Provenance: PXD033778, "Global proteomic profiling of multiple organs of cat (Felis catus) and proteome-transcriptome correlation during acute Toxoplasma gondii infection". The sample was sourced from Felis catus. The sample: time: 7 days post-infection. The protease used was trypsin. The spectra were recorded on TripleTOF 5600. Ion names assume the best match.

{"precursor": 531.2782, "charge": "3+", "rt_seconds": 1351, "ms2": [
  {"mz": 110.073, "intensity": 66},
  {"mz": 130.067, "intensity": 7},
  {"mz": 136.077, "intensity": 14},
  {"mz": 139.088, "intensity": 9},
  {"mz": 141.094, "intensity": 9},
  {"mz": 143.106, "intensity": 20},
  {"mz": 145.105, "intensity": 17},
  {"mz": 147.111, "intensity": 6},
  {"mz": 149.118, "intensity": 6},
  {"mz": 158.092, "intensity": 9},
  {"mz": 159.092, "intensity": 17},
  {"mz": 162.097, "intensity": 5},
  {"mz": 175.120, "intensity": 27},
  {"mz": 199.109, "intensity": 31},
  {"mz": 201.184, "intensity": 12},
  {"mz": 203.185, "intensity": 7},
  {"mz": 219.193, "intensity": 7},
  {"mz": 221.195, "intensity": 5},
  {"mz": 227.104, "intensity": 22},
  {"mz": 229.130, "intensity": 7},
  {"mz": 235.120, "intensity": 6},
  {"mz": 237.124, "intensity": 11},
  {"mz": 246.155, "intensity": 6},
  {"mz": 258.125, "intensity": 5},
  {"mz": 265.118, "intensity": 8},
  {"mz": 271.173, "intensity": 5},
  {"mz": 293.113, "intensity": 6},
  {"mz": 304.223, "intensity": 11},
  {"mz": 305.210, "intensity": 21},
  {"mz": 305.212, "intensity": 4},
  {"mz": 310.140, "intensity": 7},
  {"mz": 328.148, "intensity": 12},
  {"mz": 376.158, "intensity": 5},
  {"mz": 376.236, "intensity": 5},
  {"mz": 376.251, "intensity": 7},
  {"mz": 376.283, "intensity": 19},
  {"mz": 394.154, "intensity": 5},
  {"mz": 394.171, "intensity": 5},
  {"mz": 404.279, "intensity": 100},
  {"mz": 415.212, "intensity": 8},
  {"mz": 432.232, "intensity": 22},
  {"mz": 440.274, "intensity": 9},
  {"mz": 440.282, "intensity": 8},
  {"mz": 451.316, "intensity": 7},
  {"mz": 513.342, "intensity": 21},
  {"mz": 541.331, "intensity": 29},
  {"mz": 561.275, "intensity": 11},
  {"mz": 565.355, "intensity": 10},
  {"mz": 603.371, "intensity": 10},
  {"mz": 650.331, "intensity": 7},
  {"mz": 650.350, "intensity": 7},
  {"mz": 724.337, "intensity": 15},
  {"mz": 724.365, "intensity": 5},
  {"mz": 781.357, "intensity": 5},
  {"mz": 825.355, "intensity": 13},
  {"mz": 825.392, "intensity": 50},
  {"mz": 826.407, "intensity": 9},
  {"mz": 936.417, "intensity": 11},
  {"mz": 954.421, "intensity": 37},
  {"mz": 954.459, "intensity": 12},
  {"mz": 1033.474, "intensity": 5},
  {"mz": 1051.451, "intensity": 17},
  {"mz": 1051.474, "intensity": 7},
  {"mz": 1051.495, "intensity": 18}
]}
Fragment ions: 175.120 [y1 +R], 246.155 [y2 +A], 432.232 [y3 +W], 561.275 [y4 +E], 724.337 [y5 +Y], 825.392 [y6 +T], 954.421 [y7 +E], 1051.474 [y8 +P], 404.279 [b1 +[iTRAQ8plex]-V], 541.331 [b2 +H], 271.173 [b2++], 158.092 [y1-NH3], 229.130 [y2-NH3], 415.212 [y3-NH3], 936.417 [y7-H2O], 1033.474 [y8-H2O], 376.283 [a1], 513.342 [a2], 235.120 [int(HP)], 237.124 [int(TY-CO)], 265.118 [int(TY)], 293.113 [int(YE)], 310.140 [int(PET-H2O)], 328.148 [int(PET)], 110.073 [imm(H)], 136.077 [imm(Y)], 159.092 [imm(W)], 305.210 [cleaved tag]
Candidate sequences:
  [iTRAQ8plex]-VHPETYEWAR [90%]
Chemical formula: C66[13C]7H106N19[15N]O20
Theoretical neutral mass: 1590.8097 Da
Bonds covered: 9 of 9
Protein's organism: Felis catus
Measured neutral mass: 1590.813 Da
Order not fixed by the main ion series: none